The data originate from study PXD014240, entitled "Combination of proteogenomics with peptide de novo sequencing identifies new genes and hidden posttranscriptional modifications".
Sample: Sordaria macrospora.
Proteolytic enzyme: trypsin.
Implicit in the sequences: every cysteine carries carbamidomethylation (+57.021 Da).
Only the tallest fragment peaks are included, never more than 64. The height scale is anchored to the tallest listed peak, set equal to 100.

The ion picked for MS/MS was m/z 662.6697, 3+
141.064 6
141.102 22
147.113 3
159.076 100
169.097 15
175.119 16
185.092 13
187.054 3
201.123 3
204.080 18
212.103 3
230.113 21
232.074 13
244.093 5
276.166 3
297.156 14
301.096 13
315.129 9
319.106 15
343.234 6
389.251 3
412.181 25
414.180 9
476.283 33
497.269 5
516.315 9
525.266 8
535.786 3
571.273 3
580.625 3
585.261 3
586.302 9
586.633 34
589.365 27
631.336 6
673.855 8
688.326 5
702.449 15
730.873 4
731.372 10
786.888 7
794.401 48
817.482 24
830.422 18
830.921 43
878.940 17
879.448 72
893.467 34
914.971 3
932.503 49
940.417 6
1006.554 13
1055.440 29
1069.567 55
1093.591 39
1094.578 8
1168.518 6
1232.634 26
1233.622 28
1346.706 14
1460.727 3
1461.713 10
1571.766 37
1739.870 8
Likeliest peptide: TGAPAQDLYHDDIISITR (secure, 99%)
Modified residues: none
Chemical formula: C86H136N24O30
Calculated monoisotopic mass: 1984.9854 Da
Error: +0.9 ppm
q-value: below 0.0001
Organism: Sordaria macrospora
Neutral mass: 1984.987 Da
Residues whose order the peaks leave open: T1-G2, A5-Q6, D7-L8
Labelled peaks:
mz,ion
141.064,b2-H2O+
141.102,int(AP-CO)
159.076,b2+
169.097,int(AP)
175.119,y1+
201.123,int(IS)
212.103,b3-H2O+
230.113,b3+
244.093,int(QD)
276.166,y2+
297.156,int(PAQ)
315.129,int(AQD)
389.251,y3+
412.181,int(PAQD)
476.283,y4+
525.266,int(PAQDL)
585.261,b11++
586.302,y15+++
589.365,y5+
688.326,int(PAQDLY)
702.449,y6+
730.873,y12++
817.482,y7+
830.422,y14++
878.940,y15++
932.503,y8+
1069.567,y9+
1232.634,y10+
1460.727,y12+
1571.766,y13-NH3+
1739.870,y15-NH3+
Likely co-fragmented peptide: CASLVYDELVR (2+, m/z 662.83): b2+ 232.074, b3+ 319.106, y4+ 516.315, y5+ 631.336, y6+ 794.401, y7+ 893.467, y8+ 1006.554, y9+ 1093.591